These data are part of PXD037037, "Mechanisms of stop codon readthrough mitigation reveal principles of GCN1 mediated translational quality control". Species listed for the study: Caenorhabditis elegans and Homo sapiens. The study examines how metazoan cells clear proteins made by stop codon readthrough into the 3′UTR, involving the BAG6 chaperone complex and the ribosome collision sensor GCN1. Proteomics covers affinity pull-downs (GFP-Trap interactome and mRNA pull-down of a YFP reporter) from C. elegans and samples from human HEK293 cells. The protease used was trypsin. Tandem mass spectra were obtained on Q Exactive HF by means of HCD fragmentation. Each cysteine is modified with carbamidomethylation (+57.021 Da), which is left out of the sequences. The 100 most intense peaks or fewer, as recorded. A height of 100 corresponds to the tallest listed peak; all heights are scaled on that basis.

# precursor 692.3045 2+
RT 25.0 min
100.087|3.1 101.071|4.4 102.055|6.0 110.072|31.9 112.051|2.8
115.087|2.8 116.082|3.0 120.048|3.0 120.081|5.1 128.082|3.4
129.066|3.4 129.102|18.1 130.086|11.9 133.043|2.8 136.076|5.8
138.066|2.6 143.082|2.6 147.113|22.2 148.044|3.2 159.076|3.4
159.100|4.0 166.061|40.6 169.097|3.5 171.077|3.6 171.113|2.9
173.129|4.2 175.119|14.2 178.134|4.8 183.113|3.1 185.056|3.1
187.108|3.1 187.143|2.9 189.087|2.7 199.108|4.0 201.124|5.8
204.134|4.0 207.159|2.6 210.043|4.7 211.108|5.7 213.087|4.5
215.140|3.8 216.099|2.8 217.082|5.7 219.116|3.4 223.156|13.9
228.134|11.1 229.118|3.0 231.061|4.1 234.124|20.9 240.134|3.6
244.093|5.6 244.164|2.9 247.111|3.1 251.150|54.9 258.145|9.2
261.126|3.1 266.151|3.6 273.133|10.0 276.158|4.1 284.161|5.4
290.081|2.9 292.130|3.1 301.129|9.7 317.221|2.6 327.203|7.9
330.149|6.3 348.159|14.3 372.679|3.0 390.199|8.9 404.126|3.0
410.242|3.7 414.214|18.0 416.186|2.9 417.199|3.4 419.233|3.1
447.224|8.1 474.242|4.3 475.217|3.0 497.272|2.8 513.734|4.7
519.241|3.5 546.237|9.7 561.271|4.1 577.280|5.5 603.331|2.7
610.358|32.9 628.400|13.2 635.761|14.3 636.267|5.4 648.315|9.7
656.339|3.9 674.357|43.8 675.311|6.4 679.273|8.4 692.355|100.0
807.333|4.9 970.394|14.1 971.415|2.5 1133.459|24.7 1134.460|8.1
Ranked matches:
1. IHYYQCENEK [firm]
Modified residues: only the fixed ones
Formula: C60H86N16O20S
Theoretical neutral mass: 1382.5925 Da
Mass error: +1.4 ppm
Backbone bonds with an ion: 9 of 9
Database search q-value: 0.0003
Taxon: Caenorhabditis elegans
Precursor neutral mass: 1382.594 Da
Order taken from the database: none
Fragment ions: 251.150 (b2), 110.072 (imm H), 1133.459 (y8), 147.113 (y1), 129.102 (y1-H2O), 414.214 (b3), 635.761 (y9^2), 970.394 (y7), 223.156 (a2), 130.086 (y1-NH3), 258.145 (y2-H2O), 390.199 (y3), 679.273 (y5), 1134.460 (y8 iso1), 102.055 (imm E), 136.076 (imm Y), 577.280 (b4), 636.267 (y9^2 iso1), 807.333 (y6), 101.071 (imm Q), 276.158 (y2), 519.241 (y4), 404.126 (int. CEN), 133.043 (imm C(cam))